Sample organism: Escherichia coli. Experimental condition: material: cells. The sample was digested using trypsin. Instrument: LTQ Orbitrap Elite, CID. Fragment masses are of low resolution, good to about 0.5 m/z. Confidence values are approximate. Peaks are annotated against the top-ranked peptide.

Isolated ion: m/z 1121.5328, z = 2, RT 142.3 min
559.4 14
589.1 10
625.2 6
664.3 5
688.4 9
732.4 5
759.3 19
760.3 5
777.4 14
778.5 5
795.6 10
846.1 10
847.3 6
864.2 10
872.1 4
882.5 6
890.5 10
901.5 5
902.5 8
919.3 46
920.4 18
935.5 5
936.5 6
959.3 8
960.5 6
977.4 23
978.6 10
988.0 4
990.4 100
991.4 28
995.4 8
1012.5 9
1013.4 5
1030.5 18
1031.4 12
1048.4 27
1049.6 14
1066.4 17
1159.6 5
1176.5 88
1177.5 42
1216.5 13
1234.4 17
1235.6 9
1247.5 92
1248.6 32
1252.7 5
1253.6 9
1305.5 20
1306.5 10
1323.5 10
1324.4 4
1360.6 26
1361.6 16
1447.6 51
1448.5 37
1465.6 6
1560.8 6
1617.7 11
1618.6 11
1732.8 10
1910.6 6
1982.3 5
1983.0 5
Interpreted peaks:
ion	m/z
y(5)	559.4
y(6)	688.4
y(7)	759.3
y(8)	919.3
y(9)	990.4
y(10)	1176.5
y(11)	1247.5
y(12)	1360.6
y(13)	1447.6
y(14)	1560.8
y(15)	1617.7
y(16)	1732.8
b(6)	625.2
b(9)	882.5
b(10)	995.4
b(11)	1066.4
b(13)	1323.5
y(8)-H2O	901.5
y(8)-NH3	902.5
b(7)-H2O	664.3
b(9)-H2O	864.2
b(10)-H2O	977.4
b(11)-H2O	1048.4
b(12)-H2O	1234.4
b(13)-H2O	1305.5
b(14)-H2O	1465.6
y(7) isotope	760.3
y(8) isotope	920.4
y(9) isotope	991.4
y(10) isotope	1177.5
b(12)-H2O isotope	1235.6
y(11) isotope	1248.6
b(13)-H2O isotope	1306.5
b(13) isotope	1324.4
y(12) isotope	1361.6
y(13) isotope	1448.5
y(15) isotope	1618.6
Matches:
#1 GTSTYDGLSLAWAC[Carbamidomethyl]AENLANK [0.99]
Modifications: carbamidomethylation on C14
Elemental formula: C96H148N26O34S
Precursor mass error: +6.2 ppm
Cleavages seen: 12 of 20
Protein match: DNA mismatch repair protein MutS (mutS, Q9S6P8)
Location: 698-718
Organism: Escherichia coli
Precursor neutral mass: 2241.051 Da
Residues whose order the peaks leave open: G1-Y5, N17-K21